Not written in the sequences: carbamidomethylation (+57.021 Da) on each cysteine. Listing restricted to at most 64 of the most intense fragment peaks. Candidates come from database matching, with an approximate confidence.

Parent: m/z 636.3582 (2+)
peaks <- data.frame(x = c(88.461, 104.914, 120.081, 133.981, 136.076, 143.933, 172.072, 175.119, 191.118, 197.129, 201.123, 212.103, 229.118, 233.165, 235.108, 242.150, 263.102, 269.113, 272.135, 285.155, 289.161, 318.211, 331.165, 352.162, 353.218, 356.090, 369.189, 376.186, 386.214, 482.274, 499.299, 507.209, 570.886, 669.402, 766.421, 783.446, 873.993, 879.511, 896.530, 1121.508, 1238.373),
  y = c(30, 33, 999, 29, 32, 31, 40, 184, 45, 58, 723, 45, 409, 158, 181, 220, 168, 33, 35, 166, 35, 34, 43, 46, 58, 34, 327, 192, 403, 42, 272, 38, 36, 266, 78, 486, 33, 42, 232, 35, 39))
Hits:
1. DLFLNGLLPNR: confident
Modified residues: none
Chemical formula: C58H94N16O16
Theoretical neutral mass: 1270.7034 Da
Intensity explained: 78%
Bonds covered: 8 of 10
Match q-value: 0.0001
Protein match: Ribosome biogenesis protein MAK21 (MAK21, Q12176)
Residues: 329-339
Taxon: Saccharomyces cerevisiae
Precursor neutral mass: 1270.702 Da
Stretches of unproven order: D1-L2, G6-L7
Marked peaks:
ion	m/z
imm. F	120.081
int NG	172.072
y1	175.119
a2	201.123
int PN	212.103
b2	229.118
y2-NH3	272.135
int LNG	285.155
y2	289.161
y3-NH3	369.189
b3	376.186
y3	386.214
y4-NH3	482.274
y4	499.299
y6	669.402
y7-NH3	766.421
y7	783.446
y8-NH3	879.511
y8	896.530

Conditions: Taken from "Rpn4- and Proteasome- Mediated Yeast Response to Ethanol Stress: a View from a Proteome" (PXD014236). The sample originates from Saccharomyces cerevisiae. The sample: medium: YPD. The protease used was trypsin. Measurements were performed with Q Exactive HF as the instrument.